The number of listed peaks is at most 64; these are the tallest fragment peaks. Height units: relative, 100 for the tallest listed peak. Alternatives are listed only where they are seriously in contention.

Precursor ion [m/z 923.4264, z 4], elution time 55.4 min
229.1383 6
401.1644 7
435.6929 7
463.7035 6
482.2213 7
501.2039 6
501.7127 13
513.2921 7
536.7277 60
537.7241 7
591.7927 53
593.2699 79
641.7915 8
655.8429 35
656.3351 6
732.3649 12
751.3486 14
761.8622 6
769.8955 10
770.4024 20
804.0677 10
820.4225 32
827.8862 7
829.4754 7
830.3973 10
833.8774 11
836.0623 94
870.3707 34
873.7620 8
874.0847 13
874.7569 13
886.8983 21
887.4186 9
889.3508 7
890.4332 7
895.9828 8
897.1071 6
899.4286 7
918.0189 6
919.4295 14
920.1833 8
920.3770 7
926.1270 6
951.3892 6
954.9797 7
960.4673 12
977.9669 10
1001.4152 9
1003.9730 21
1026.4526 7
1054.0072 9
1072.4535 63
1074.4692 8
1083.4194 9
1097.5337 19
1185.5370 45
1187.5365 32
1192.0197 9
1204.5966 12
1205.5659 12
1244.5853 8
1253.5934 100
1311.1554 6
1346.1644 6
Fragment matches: 401.1644 -> internal PSES; 435.6929 -> b7²⁺; 501.2039 -> b8²⁺; 536.7277 -> b9²⁺; 591.7927 -> y12²⁺; 593.2699 -> b10²⁺; 641.7915 -> b11²⁺; 655.8429 -> y13²⁺; 769.8955 -> y15²⁺; 820.4225 -> y16²⁺; 830.3973 -> y8; 833.8774 -> b15-H2O²⁺; 836.0623 -> y24³⁺; 870.3707 -> b7; 873.7620 -> y25³⁺; 887.4186 -> y9; 954.9797 -> y19-H3PO4²⁺; 960.4673 -> y18²⁺; 1001.4152 -> b8; 1003.9730 -> y19²⁺; 1026.4526 -> b18²⁺; 1072.4535 -> b9; 1185.5370 -> b10; 1204.5966 -> y24-H3PO4²⁺; 1244.5853 -> y24-H2O²⁺; 1253.5934 -> y24²⁺
ID: HNLFEDNMALPSESVSS[Phospho]LTDLKPPTGSNQASPAR
Probability correct: 55%
Close rivals: HNLFEDNMALPSESVS[Phospho]SLTDLKPPTGSNQASPAR (prob. 30%); HNLFEDNMALPSES[Phospho]VSSLTDLKPPTGSNQASPAR (prob. 5%); something unlisted (prob. 10%)
Same sequence; the site is what is uncertain.
Taxon: Homo sapiens
Measured neutral mass: 3689.676 Da

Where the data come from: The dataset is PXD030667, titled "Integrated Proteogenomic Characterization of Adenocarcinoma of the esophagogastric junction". The sample originates from Homo sapiens. Protein cleavage by trypsin. Measurements were performed with autoflex as the instrument.